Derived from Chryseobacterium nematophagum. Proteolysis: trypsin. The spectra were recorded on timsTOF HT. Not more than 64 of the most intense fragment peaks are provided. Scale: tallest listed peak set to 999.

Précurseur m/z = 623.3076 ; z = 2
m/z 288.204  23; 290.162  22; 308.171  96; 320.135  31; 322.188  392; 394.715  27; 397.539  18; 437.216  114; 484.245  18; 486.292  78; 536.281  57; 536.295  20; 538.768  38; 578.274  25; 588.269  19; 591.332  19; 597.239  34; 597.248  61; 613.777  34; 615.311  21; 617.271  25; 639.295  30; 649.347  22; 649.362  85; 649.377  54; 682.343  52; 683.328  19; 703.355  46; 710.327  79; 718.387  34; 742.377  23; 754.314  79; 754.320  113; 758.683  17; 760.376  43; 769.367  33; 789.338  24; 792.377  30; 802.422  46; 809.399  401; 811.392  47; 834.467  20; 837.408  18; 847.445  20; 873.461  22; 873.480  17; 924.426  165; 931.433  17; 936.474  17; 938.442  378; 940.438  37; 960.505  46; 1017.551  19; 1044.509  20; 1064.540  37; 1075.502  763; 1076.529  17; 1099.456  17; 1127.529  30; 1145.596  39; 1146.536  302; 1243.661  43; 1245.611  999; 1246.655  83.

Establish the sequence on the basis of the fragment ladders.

The 2+ precursor ion, m/z 623.3076, has neutral mass 1244.601 Da.

The y-ion series, read from the C-terminus, with a start of 19.018 (water plus a proton):
y2 322.188: +303.170 = perhaps F + R (order unknown)
y4 536.281: +214.093 = perhaps D + V (order unknown)
y5 649.362: +113.081 = L/I
y7 938.442: +289.080 = perhaps C(+57.02) + E (order unknown)
y8 1075.502: +137.060 = H
y9 1146.536: +71.034 = A
End of the y ladder to MH+: 99.07 = V

b ladder, read from the N-terminal end, beginning with a proton (1.007):
b ion 308.171: +307.164 = an unread stretch
b ion 437.216: +129.045 = E
b ion 597.248: +160.032 = C(+57.02)
b ion 710.327: +113.079 = L/I
b ion 809.399: +99.072 = V
b ion 924.426: +115.027 = D
Between the last b ion and the whole peptide (MH+ - H2O): 303.17 = perhaps F + R (order unknown)

That gives VAHEC[Carbamidomethyl]LVD<303.170>; these steps do not settle the rest. L = Leu or Ile.

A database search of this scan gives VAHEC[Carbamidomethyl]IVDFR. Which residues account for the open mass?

The gap of 303.170 is FR, calculated 303.170.
Its calculated mass is 1244.597 Da, and the precursor gives 1244.601.

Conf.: 0.99
Fragment ions: 290.162 b3-H2O, 308.171 b3, 322.188 y2, 437.216 b4, 536.281 y4, 597.248 b5, 649.362 y5, 710.327 b6, 792.377 y6-NH3, 809.399 b7, 924.426 b8, 938.442 y7, 1075.502 y8, 1146.536 y9, 1245.611 parent